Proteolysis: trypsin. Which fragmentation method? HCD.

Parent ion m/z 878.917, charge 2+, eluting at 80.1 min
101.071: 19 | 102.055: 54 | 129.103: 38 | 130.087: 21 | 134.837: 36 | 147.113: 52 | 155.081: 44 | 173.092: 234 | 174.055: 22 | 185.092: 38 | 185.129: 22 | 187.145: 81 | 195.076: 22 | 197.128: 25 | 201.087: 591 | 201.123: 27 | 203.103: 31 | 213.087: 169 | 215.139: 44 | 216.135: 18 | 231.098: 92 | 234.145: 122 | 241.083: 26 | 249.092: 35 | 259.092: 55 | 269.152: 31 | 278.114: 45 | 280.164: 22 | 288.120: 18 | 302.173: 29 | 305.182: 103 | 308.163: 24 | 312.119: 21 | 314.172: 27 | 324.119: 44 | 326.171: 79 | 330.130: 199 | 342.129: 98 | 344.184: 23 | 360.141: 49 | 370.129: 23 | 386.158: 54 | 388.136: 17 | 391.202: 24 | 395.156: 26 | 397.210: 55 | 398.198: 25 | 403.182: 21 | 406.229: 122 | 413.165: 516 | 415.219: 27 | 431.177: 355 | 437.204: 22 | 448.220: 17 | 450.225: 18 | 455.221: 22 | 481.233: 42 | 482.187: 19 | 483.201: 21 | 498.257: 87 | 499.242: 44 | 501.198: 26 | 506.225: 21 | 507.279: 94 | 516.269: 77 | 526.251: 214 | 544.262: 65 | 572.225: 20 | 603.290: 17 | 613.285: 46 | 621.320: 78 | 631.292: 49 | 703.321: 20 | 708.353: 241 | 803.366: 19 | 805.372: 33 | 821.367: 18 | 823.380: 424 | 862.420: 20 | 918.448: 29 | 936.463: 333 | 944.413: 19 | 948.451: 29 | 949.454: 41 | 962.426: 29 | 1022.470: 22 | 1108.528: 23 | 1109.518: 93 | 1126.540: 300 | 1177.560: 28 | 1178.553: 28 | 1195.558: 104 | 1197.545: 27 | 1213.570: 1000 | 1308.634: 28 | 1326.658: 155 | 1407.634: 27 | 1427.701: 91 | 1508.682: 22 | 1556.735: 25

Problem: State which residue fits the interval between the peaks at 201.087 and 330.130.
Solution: Delta = 129.043; match: glutamate (E) (residue mass 129.043).

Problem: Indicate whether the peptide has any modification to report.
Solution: Yes. Present: oxidation to kynurenine on W7.

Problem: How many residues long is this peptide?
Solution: Peptide length = 16 residues.

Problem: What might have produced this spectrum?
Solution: AEETISW[Trp->Kynurenin]LDSNTTASK
Match confidence: 90%
Other candidates: -

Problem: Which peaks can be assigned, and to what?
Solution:
- 147.11: y_1 +K
- 234.15: y_2 +S
- 305.18: y_3 +A
- 406.23: y_4 +T
- 507.28: y_5 +T
- 621.32: y_6 +N
- 708.35: y_7 +S
- 823.38: y_8 +D
- 936.46: y_9 +L
- 1126.54: y_10 +W[Trp->Kynurenin]
- 1213.57: y_11 +S
- 1326.66: y_12 +I
- 1427.70: y_13 +T
- 1556.74: y_14 +E
- 201.09: b_2 +AE
- 330.13: b_3 +E
- 431.18: b_4 +T
- 544.26: b_5 +I
- 631.29: b_6 +S
- 821.37: b_7 +W[Trp->Kynurenin]
- 129.10: y_1-H2O
- 130.09: y_1-NH3
- 216.14: y_2-H2O
- 805.37: y_8-H2O
- 918.45: y_9-H2O
- 1108.53: y_10-H2O
- 1109.52: y_10-NH3
- 1195.56: y_11-H2O
- 1308.63: y_12-H2O
- 312.12: b_3-H2O
- 413.17: b_4-H2O
- 526.25: b_5-H2O
- 613.29: b_6-H2O
- 173.09: a_2
- 403.18: a_4
- 516.27: a_5
- 185.09: internal TT-H2O
- 187.15: internal TI-CO
- 197.13: internal TI-H2O
- 201.12: internal IS
- 203.10: internal TT
- 213.09: internal ET-H2O
- 215.14: internal TI
- 231.10: internal ET
- 241.08: internal EE-H2O
- 259.09: internal EE
- 278.11: internal SW[Trp->Kynurenin]
- 302.17: internal TIS
- 326.17: internal ETI-H2O
- 342.13: internal EET-H2O
- 344.18: internal ETI
- 360.14: internal EET
- 506.23: internal SW[Trp->Kynurenin]LD
- 102.06: E immonium

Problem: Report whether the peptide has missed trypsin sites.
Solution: No.